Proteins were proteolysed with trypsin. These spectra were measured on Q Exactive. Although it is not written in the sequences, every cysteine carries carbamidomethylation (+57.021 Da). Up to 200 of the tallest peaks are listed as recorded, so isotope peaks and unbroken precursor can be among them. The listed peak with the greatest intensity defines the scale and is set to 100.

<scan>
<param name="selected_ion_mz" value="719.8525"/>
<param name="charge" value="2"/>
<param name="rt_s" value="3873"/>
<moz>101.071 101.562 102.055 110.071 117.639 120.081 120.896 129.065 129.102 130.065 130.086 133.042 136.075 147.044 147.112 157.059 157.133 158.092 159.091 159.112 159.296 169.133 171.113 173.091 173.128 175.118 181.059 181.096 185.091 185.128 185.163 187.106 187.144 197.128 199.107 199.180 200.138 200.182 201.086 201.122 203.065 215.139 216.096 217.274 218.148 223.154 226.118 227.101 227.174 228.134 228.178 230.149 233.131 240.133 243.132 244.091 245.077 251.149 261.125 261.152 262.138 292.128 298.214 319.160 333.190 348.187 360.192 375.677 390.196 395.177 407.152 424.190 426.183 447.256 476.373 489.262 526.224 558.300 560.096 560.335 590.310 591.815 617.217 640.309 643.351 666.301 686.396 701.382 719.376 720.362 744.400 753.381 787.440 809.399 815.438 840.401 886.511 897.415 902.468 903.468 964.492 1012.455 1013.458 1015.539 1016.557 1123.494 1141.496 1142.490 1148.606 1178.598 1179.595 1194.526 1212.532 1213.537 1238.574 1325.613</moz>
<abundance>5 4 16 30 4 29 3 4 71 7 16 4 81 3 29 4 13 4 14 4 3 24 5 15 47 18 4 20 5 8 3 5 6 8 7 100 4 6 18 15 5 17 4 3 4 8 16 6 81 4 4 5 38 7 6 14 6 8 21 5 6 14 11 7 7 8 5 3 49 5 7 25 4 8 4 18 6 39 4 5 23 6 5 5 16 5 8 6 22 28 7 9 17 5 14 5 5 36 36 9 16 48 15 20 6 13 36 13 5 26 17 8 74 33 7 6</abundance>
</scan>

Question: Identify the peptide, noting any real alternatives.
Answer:
- ILAEDGSYTVAGDK (0.90)

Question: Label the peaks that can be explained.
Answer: 101.071 [int AG-CO], 102.055 [Imm-E], 129.065 [int AG], 129.102 [y1-H2O], 130.086 [y1-NH3], 136.075 [Imm-Y], 147.112 [y1], 157.133 [int LA-CO], 171.113 [int VA], 173.091 [int AE-CO], 173.128 [int TV-CO], 185.128 [int LA], 199.180 [a2], 200.182 [a2 iso1], 201.086 [int AE], 201.122 [int TV], 227.174 [b2], 228.134 [int VAG], 228.178 [b2 iso1], 244.091 [int AGD], 245.077 [int ED], 262.138 [y2], 298.214 [b3], 319.160 [y3], 390.196 [y4], 489.262 [y5], 590.310 [y6], 753.381 [y7], 840.401 [y8], 1012.455 [y10], 1013.458 [y10 iso1], 1123.494 [y11-H2O], 1141.496 [y11], 1142.490 [y11 iso1], 1194.526 [y12-H2O], 1212.532 [y12], 1213.537 [y12 iso1], 1325.613 [y13]

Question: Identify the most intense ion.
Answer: m/z 199.180, ion a2, the first 2 residues (IL), charge 1+, minus CO.

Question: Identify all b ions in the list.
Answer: b2 and b3.

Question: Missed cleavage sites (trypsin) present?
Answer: Missed sites: 0.